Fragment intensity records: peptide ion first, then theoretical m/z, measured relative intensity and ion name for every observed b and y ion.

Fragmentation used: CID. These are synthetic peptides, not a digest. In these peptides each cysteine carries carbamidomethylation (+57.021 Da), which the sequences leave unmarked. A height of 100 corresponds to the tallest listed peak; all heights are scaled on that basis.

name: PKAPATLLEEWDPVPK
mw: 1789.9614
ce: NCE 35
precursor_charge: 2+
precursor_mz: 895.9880
peak_mz: [297.192,440.287,465.282,555.314,566.330,676.348,679.414,724.875,741.393,747.896,774.409,783.414,792.498,822.935,847.462,870.436,921.540,999.478,1050.583,1112.562,1225.646,1236.662,1326.694,1351.689,1397.731,1494.784,1547.810,1565.821]
abundance: [9,53,2,5,3,2,8,1,11,4,10,19,10,2,9,13,8,14,10,17,7,9,6,100,2,50,32,21]
assignment: ["b_3","y_4","b_5","y_5","b_6","b_12(2+)","b_7","b_13(2+)","y_6","y_13(2+)","b_14(2+)","y_14(2+)","b_8","b_15(2+)","y_15(2+)","y_7","b_9","y_8","b_10","y_9","y_10","b_11","y_11","b_12","y_12","y_13","b_14","y_14"]

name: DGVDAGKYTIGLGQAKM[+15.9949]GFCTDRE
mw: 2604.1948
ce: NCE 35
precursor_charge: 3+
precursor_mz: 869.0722
peak_mz: [304.162,387.151,458.188,515.210,520.236,580.247,615.766,643.305,680.267,708.306,723.865,764.848,787.912,793.359,806.368,827.335,849.901,884.357,900.424,907.416,981.956,1020.500,1031.392,1043.490,1046.004,1074.514,1077.521,1094.014,1110.033,1151.528,1159.487,1167.546,1190.605,1230.524,1375.685,1446.722]
abundance: [23,9,9,5,9,9,9,9,23,27,14,9,18,55,18,9,27,50,36,9,100,18,41,18,27,95,27,9,59,36,27,73,14,14,5,9]
assignment: ["y_2","b_4","b_5","b_6","y_4","y_9(2+)","y_10(2+)","b_7","y_5","y_12(2+)","b_15(2+)","y_13(2+)","b_16(2+)","y_14(2+)","b_8","y_6","y_15(2+)","y_7","y_16(2+)","b_9","y_17(2+)","b_10","y_8","b_20(2+)","y_18(2+)","y_19(2+)","b_11","b_21(2+)","y_20(2+)","b_22(2+)","y_9","y_21(2+)","b_12","y_10","b_14","b_15"]

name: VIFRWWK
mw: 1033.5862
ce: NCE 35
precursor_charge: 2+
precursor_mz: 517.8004
peak_mz: [147.113,213.160,333.192,360.228,411.724,444.748,468.266,675.373,702.409,822.441,888.488,935.525]
abundance: [1,13,10,2,20,2,31,10,15,100,49,7]
assignment: ["y_1","b_2","y_2","b_3","y_5(2+)","b_6(2+)","y_6(2+)","y_4","b_5","y_5","b_6","y_6"]

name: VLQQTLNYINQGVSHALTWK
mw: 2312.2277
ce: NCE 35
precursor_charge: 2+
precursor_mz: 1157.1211
peak_mz: [333.192,341.218,434.240,469.277,547.324,570.325,618.361,620.825,683.409,755.420,797.452,815.920,842.452,848.444,872.462,922.986,940.505,941.520,960.515,987.016,991.029,998.542,1051.045,1073.599,1084.068,1107.587,1126.600,1187.642,1240.643,1315.700,1353.727,1372.722,1471.790,1516.791,1558.822,1630.834,1695.881,1743.918,1766.918,1844.965,1880.002,1973.024,1981.050]
abundance: [2,2,14,3,15,5,17,3,9,18,9,3,60,1,6,9,2,14,26,14,2,56,21,16,8,9,23,6,100,17,56,5,12,39,2,60,10,16,18,14,30,4,12]
assignment: ["y_2","b_3","y_3","b_4","y_4","b_5","y_5","y_11(2+)","b_6","y_6","b_7","y_14(2+)","y_7","b_15(2+)","y_15(2+)","y_16(2+)","b_17(2+)","y_8","b_8","y_17(2+)","b_18(2+)","y_9","y_18(2+)","b_9","b_19(2+)","y_19(2+)","y_10","b_10","y_11","b_11","y_12","b_12","b_13","y_13","b_14","y_14","b_15","y_15","b_16","y_16","b_17","y_17","b_18"]

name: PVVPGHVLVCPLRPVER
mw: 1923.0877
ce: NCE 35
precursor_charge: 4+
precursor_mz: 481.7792
peak_mz: [175.119,197.128,294.169,296.197,343.703,400.245,433.764,446.596,450.271,492.282,500.283,511.289,513.779,543.640,563.313,576.663,583.999,587.330,609.686,619.856,669.390,737.919,766.430,814.956]
abundance: [2,9,22,4,12,2,2,2,6,9,2,4,5,70,13,100,4,6,7,57,31,1,3,6]
assignment: ["y_1","b_2","b_6(2+)","b_3","b_7(2+)","b_8(2+)","y_7(2+)","y_11(3+)","b_5","y_12(3+)","y_4","y_13(3+)","y_8(2+)","y_14(3+)","y_9(2+)","y_15(3+)","b_16(3+)","b_6","y_16(3+)","y_10(2+)","y_11(2+)","y_12(2+)","y_13(2+)","y_14(2+)"]

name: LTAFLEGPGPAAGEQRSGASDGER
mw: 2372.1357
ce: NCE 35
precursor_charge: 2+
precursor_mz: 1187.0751
peak_mz: [361.183,433.245,476.210,563.242,634.279,675.371,691.301,744.345,772.856,778.333,821.382,841.928,849.893,870.439,905.958,914.414,970.956,1035.498,1044.491,1054.557,1062.492,1080.009,1125.594,1130.533,1311.658,1595.818,1682.850,1810.908,1897.940]
abundance: [25,1,1,2,1,1,4,3,2,8,8,7,100,3,2,2,4,1,12,1,8,3,2,2,3,4,7,3,1]
assignment: ["y_3","b_4","y_4","y_5","y_6","b_6","y_7","y_15(2+)","y_16(2+)","y_8","y_17(2+)","b_17(2+)","y_18(2+)","b_18(2+)","b_19(2+)","y_19(2+)","y_20(2+)","b_22(2+)","y_21(2+)","b_11","y_10","y_22(2+)","b_12","y_23(2+)","b_14","b_16","b_17","b_19","b_20"]